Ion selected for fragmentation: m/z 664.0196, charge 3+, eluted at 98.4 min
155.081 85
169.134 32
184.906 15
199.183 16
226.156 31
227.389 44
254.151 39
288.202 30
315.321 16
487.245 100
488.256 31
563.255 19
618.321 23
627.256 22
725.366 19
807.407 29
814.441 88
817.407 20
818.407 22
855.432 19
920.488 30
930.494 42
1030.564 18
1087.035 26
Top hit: KSFEMIALQQPVSQDLR, highly likely
Modifications: none
Molecular formula: C87H144N24O27S
Share of listed intensity explained: 25%
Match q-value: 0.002
Protein's organism: Streptococcus pneumoniae
Measured neutral mass: 1989.037 Da
Order taken from the database: K1-A7, P11-V12, S13-D15, L16-R17
Matched peaks:
288.202  y2
618.321  y5
807.407  b7
814.441  y7
920.488  b8

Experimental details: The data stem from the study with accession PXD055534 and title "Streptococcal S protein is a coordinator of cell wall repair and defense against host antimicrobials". The sample derives from Streptococcus pneumoniae D39. Sample details: strain: D39; material: cell lysate; medium: C+Y medium; time: exponential phase (OD600 0.2); extract: GFP-Trap pull-down. Proteins were digested with trypsin. Measurements were performed with Orbitrap Exploris 480 as the instrument.